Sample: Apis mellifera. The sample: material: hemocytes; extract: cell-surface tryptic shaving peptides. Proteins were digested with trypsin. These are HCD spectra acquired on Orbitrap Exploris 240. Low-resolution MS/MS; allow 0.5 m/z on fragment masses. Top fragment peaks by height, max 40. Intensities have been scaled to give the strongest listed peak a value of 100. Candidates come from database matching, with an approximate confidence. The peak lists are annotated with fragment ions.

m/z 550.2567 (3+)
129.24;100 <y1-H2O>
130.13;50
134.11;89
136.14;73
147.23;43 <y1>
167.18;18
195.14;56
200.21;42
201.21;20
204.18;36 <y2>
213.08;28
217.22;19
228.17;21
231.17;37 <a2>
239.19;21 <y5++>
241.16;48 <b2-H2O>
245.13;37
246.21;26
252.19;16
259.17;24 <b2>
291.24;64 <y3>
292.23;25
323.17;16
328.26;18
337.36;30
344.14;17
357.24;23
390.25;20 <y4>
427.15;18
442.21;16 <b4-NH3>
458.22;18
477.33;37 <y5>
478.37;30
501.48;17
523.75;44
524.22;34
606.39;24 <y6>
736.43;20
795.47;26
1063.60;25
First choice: EEEAKPTEEESVSGK, probability 0.99
Mods: none
Molecular formula: C67H109N17O31
Calculated monoisotopic mass: 1647.7475 Da
Mass error: +0.4 ppm
Matched intensity: 35%
From protein: Titin isoform X1 (LOC726252, A0A7M7GQX0)
Species: Apis mellifera
Measured neutral mass: 1647.748 Da
Order not fixed by the main ion series: E3-E9